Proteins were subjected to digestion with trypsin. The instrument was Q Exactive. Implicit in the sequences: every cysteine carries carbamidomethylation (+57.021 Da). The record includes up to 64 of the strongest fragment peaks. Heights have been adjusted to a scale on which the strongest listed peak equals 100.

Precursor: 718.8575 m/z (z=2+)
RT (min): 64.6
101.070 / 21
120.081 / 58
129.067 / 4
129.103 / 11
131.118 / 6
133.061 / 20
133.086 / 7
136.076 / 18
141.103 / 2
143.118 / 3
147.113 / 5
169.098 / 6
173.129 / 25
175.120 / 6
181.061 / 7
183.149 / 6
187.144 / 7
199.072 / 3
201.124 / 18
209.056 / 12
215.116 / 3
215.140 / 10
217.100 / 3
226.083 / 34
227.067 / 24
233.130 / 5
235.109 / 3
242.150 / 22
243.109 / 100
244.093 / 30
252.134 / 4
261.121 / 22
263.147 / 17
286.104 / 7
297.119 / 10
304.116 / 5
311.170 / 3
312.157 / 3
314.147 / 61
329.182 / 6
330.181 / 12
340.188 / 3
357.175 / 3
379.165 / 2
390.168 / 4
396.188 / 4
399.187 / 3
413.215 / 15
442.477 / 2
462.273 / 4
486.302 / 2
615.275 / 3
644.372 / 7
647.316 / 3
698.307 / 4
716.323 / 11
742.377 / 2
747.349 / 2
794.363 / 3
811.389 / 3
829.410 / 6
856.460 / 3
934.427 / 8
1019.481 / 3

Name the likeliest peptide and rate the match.
NQAVSDTLFSLQN
Estimated confidence: confident

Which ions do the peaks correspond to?
133.06 y1, 261.12 y2, 243.11 b2, 314.15 b3, 413.22 b4, 615.28 b6, 716.32 b7, 829.41 b8, 244.09 y2-NH3, 357.18 y3-NH3, 226.08 b2-NH3, 297.12 b3-NH3, 396.19 b4-NH3, 698.31 b7-H2O, 811.39 b8-H2O, 215.12 a2, 173.13 internal SL-CO, 187.14 internal TL-CO, 201.12 internal SL, 215.14 internal TL, 217.10 internal FS-H2O, 235.11 internal FS, 242.15 internal LQ, 286.10 internal SDT-H2O, 304.12 internal SDT, 311.17 internal SLQ-H2O, 329.18 internal SLQ, 101.07 imm. Q, 120.08 imm. F

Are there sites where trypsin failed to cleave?
No, none.

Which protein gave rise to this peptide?
Tetratricopeptide repeat protein (HMPREF9195_00105, A0AA87NNY9, Treponema medium), residues 376 to 388.